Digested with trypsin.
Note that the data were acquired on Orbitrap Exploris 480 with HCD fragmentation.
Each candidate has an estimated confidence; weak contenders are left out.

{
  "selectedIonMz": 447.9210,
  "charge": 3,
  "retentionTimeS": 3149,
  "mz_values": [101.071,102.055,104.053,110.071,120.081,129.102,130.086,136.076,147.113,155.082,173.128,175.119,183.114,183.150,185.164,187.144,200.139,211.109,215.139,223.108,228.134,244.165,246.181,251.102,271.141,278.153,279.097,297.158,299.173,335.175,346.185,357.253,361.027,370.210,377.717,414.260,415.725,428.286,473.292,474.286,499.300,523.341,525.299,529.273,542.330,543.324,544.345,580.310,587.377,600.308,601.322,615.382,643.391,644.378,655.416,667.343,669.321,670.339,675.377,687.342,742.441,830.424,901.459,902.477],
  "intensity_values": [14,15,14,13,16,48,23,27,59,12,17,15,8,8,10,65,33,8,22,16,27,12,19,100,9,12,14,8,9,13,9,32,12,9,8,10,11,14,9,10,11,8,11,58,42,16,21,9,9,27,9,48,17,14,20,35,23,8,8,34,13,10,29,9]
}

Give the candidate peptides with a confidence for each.
RLSGDASLNAPIK [0.99]

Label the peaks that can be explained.
129.102 y1-H2O, 130.086 y1-NH3, 147.113 y1, 299.173 LNA internal, 335.175 b7-H2O++, 357.253 y3, 428.286 y4, 525.299 y5-NH3, 529.273 b5, 542.330 y5, 600.308 b6, 655.416 y6, 669.321 b7-H2O, 687.342 b7, 742.441 y7

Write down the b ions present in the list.
b5, b6 and b7.

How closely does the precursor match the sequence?
Since the calculated m/z is 447.9210, the error works out to 0.0 ppm.